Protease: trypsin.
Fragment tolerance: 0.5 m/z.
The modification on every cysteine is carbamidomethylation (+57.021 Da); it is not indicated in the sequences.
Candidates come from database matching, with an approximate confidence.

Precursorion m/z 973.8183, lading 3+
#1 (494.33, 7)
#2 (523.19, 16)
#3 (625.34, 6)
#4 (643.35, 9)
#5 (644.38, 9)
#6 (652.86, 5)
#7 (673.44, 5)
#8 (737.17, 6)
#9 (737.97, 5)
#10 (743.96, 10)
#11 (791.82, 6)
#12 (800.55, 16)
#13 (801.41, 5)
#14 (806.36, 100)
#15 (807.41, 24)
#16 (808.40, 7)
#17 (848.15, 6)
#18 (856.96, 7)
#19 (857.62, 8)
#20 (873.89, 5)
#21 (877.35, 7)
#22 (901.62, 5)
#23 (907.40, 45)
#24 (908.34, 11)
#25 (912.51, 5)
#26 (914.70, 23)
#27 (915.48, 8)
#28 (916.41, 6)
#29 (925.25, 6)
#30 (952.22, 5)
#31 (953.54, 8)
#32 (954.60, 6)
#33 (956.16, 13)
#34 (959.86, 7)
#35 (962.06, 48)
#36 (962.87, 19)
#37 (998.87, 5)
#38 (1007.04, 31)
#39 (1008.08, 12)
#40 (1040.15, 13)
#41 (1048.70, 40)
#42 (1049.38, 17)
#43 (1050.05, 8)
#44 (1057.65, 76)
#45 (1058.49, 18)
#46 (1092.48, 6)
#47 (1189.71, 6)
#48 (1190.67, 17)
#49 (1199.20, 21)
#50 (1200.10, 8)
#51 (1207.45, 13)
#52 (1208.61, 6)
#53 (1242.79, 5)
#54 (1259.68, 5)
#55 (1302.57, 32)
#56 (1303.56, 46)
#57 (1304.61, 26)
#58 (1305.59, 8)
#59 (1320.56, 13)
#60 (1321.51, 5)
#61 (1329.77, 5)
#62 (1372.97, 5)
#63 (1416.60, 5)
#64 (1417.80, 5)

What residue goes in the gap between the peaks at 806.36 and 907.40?
The gap comes to 101.04. The residue that fits is threonine (T), residue mass 101.05.

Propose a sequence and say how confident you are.
ANSPESSDKPFVAGVLLDNATPSVSSSSR (prob. 0.99)

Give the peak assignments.
806.36	y8
1057.65	b21^2
1303.56	y13-NH3
907.40	y9
1048.70	b21-H2O^2
1302.57	y13-H2O or a13
1007.04	b20^2
1304.61	y13-NH3 isotope
807.41	y8 isotope
914.70	b18^2
1199.20	b24^2
523.19	y5
800.55	b16^2
1320.56	y13
1207.45	y12
908.34	y9 isotope
743.96	b15^2
856.96	b17^2
1092.48	y11
1208.61	y12 isotope
1242.79	b25^2
1321.51	y13 isotope
1259.68	b12
1329.77	b27^2

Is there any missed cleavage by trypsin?
There are none.

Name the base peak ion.
The peak at m/z 806.36 comes from y8, that is, the last 8 residues (PSVSSSSR), charge 1+.